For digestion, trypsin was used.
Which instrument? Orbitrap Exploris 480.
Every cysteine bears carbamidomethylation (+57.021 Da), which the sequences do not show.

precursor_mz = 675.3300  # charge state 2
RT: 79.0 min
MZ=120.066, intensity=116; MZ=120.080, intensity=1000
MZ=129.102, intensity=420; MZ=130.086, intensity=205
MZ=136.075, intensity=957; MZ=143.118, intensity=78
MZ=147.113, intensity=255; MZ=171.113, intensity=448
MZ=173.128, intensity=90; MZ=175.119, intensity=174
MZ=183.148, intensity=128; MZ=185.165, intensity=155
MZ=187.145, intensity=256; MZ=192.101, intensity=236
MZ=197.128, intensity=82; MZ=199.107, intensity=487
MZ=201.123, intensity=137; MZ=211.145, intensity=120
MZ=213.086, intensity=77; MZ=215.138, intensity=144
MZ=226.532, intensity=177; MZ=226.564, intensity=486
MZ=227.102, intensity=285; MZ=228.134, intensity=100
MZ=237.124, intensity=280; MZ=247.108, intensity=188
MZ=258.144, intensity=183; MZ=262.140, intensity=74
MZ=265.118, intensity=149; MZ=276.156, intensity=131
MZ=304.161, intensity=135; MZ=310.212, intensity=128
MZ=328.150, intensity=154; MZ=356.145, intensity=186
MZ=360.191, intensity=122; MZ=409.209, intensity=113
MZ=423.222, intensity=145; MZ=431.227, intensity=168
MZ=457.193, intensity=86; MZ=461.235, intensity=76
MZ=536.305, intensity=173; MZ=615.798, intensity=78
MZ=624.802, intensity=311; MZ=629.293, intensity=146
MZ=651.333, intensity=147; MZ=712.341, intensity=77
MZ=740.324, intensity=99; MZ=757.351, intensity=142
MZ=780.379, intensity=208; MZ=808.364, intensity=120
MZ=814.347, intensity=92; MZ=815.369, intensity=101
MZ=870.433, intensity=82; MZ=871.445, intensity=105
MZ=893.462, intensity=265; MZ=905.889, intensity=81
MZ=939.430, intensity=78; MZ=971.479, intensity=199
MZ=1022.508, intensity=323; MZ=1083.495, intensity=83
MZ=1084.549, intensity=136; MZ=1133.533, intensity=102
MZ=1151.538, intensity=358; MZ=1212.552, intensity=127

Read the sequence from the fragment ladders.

Neutral precursor mass: 1348.645 Da, from m/z 675.3300 at charge 2+.

y series, C-terminal end first, starting from the mass of water plus a proton (19.018):
y1 147.113: +128.095 = K
y2 276.156: +129.043 = E
y3 423.222: +147.066 = F
y4 536.305: +113.083 = L/I
y5 651.333: +115.028 = D
y6 780.379: +129.046 = E
y7 893.462: +113.083 = L/I
y8 1022.508: +129.046 = E
y9 1151.538: +129.030 = E
MH+ - last y ion: 198.11 = a gap (could be P + T, in either order)

The b ions, taken from the N-terminus, build up from a proton (1.007):
b2 199.107: +198.100 = a gap (could be P + T, in either order)
b3 328.150: +129.043 = E
b4 457.193: +129.043 = E
b(n) 814.347: +357.154 = a stretch that the mass alone does not identify

Reading, N- to C-terminus: <gap 198.100>EELEDLFEK (unresolved stretches are given as masses). Read L as L or I.

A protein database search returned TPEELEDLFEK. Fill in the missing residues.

198.100 = TP (calculated 198.100)
Peptide mass: 1348.640 Da (calculated).

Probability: 0.99
Fragment ions: {"147.113": "y1", "276.156": "y2", "423.222": "y3", "536.305": "y4", "651.333": "y5", "780.379": "y6", "893.462": "y7", "1022.508": "y8", "1151.538": "y9", "624.802": "y10^2", "199.107": "b2", "328.150": "b3", "457.193": "b4", "814.347": "b7", "129.102": "y1-H2O", "130.086": "y1-NH3", "258.144": "y2-H2O", "1133.533": "y9-H2O", "615.798": "y10-H2O^2", "171.113": "a2", "227.102": "PE internal", "356.145": "PEE internal", "120.080": "imm F"}
Likely interfering peptide: YTLTLQGYFDK [z=2] - y2 262.140, b2 265.118, y3 409.209, y5 629.293, y6 757.351, y7 870.433, y8 971.479